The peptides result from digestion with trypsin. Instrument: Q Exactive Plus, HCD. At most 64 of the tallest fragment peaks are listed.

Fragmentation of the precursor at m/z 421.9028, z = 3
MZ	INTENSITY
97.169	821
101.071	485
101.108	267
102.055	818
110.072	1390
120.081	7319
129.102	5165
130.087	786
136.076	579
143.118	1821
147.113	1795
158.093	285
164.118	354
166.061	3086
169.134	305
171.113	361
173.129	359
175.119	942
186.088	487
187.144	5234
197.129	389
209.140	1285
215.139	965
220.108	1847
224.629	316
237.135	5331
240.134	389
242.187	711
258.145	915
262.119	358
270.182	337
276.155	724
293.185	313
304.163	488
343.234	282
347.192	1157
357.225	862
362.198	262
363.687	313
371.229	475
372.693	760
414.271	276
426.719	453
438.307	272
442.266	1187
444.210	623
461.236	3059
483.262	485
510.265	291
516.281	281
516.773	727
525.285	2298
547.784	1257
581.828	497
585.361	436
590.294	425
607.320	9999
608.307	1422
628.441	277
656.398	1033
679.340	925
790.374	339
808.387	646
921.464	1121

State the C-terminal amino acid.
It is lysine (K).

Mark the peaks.
147.11 = y1, 276.16 = y2, 347.19 = y3, 461.24 = y4, 608.31 = y5, 679.34 = y6, 808.39 = y7, 921.46 = y8, 525.29 = y9++, 581.83 = y10++, 215.14 = b2, 343.23 = b3, 585.36 = b5, 293.19 = b5++, 656.40 = b6, 129.10 = y1-H2O, 130.09 = y1-NH3, 258.15 = y2-H2O, 444.21 = y4-NH3, 590.29 = y5-H2O, 790.37 = y7-H2O, 516.28 = y9-H2O++, 516.77 = y9-NH3++, 197.13 = b2-H2O, 438.31 = b4-H2O, 187.14 = a2, 158.09 = NA-CO internal, 186.09 = NA internal, 242.19 = IK internal, 262.12 = FN internal, 371.23 = KLE internal, 442.27 = KLEA internal, 101.11 = imm K, 102.06 = imm E, 120.08 = imm F

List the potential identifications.
TIKLEAFNAEK
Match confidence: near certain, 99%

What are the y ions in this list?
y1, y2, y3, y4, y5, y6, y7, y8, y9 and y10.

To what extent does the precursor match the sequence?
Compared with the calculated m/z (421.9030), the error amounts to -0.4 ppm.

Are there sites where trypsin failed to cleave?
1, on the C-terminal side of K3.